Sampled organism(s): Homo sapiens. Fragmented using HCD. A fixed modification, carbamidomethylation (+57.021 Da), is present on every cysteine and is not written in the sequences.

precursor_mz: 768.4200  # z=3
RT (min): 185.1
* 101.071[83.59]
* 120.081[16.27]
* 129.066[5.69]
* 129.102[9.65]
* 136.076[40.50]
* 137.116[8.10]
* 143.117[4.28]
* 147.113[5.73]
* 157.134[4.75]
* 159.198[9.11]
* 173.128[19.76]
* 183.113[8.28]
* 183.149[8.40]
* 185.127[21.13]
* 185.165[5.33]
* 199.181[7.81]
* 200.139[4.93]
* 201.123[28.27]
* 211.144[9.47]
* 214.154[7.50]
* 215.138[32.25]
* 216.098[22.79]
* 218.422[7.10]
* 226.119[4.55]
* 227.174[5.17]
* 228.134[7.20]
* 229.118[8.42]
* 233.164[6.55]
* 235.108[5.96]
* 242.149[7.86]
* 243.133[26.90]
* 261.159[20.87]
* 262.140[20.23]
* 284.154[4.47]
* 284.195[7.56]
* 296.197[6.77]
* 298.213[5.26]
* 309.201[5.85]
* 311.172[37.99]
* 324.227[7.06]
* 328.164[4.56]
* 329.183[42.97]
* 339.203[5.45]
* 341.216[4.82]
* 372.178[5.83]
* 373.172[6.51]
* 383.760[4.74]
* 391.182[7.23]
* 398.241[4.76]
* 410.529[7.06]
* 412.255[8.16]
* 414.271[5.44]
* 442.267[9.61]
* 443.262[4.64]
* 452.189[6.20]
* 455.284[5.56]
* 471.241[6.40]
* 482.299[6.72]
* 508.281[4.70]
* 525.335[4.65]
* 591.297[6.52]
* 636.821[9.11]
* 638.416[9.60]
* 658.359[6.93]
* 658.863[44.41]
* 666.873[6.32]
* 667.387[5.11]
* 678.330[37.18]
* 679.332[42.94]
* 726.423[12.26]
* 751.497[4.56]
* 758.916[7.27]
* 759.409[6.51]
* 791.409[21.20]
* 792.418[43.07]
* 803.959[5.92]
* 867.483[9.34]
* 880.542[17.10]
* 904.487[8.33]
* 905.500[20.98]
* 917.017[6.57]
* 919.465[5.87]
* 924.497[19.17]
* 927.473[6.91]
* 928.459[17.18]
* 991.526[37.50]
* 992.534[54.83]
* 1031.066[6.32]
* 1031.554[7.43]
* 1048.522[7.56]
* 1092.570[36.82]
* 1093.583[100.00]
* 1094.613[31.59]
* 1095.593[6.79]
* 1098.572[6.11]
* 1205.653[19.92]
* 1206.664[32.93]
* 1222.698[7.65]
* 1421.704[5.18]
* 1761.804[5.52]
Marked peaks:
147.11: y1
262.14: y2
391.18: y3
591.30: y5
678.33: y6
791.41: y7
904.49: y8
991.53: y9
1092.57: y10
1205.65: y11
211.14: b2
129.10: y1-H2O
373.17: y3-H2O
658.36: y12-H2O++
658.86: y12-NH3++
758.92: y14-NH3++
1094.61: y20-H2O++
183.15: a2
311.17: int(LSQ-H2O)
329.18: int(LSQ)
442.27: int(LSQL)
101.07: Imm-Q
Best match: PINMVSKLSQLTSLLSSIEDK
Assignment confidence: fairly confident, 95%
Mods: none; Theoretical neutral mass: 2302.2454 Da; Explained intensity: 34%; Backbone bonds with an ion: 11 of 20; Protein match: Phosphatidylinositol 3,4,5-trisphosphate 5-phosphatase 1 (INPP5D, Q92835); Position in protein: 258-278; Precursor neutral mass: 2302.238 Da; Order taken from the database: P1-I2, N3-Q10, S17-I18